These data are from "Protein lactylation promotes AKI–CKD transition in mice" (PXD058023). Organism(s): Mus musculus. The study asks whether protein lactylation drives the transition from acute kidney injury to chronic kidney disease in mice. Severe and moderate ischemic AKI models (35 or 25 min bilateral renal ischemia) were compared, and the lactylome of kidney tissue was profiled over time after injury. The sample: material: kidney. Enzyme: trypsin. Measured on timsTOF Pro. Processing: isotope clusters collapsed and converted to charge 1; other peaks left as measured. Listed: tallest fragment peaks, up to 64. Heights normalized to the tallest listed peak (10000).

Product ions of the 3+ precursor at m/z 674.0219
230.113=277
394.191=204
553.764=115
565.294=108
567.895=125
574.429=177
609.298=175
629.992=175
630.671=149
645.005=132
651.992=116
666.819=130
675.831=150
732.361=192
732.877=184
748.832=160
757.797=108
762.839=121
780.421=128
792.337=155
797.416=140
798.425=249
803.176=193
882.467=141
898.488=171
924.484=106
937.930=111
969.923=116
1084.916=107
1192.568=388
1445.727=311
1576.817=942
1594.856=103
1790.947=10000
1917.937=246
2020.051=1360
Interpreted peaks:
  230.113 y2
  394.191 b7^2
  666.819 b12-H2O^2
  675.831 b12^2
  732.361 b13^2
  1192.568 b10
  1445.727 b13-H2O
  1576.817 b14
  1790.947 b15
  2020.051 precursor
Ranked matches:
#1 ALNDHHVYLEGTLLK[+86.0368]PN 40%
Measured neutral mass: 2019.044 Da